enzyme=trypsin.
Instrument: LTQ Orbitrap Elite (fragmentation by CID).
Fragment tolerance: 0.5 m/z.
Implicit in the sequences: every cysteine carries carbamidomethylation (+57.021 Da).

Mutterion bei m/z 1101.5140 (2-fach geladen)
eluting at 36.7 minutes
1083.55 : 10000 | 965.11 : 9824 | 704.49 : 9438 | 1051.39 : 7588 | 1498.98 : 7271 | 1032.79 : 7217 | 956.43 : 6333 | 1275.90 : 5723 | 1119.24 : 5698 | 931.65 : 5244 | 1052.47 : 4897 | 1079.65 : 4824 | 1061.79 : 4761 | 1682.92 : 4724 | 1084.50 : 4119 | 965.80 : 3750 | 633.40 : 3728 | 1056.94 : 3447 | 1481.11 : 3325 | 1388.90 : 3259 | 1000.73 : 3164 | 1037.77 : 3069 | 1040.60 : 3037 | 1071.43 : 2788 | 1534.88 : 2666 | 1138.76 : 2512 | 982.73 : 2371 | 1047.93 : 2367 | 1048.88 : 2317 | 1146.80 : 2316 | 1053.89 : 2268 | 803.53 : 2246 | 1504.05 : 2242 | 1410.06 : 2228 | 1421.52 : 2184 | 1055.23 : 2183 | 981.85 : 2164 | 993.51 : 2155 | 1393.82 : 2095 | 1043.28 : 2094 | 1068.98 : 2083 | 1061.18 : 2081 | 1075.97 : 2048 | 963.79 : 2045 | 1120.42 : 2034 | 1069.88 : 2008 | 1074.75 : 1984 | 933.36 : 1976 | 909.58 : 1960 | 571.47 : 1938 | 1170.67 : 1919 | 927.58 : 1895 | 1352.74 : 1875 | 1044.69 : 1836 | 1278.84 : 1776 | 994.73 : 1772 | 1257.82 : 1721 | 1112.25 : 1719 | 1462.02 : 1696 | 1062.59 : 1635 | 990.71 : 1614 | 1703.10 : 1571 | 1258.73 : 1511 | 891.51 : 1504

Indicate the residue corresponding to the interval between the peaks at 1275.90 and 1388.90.
Observed difference: 113.00. Matching residue: leucine or isoleucine (L/I). Residue mass: 113.08.

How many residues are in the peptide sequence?
The peptide is 20 residues long.

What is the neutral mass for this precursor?
The m/z less the proton mass (1.00728), all multiplied by 2, is 2201.013 Da.

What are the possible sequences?
DSAPEAQDIENTQVALSEER [high]

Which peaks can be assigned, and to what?
mz,ion
571.47,b6
633.40,y5
704.49,y6
803.53,y7
909.58,b9-H2O
927.58,b9
931.65,y8
965.11,y17++
1000.73,y18++
1032.79,y9
1146.80,y10
1170.67,b11
1257.82,y11-H2O
1258.73,y11-H2O iso1
1275.90,y11
1388.90,y12
1498.98,b14
1504.05,y13
1682.92,b16
1703.10,y15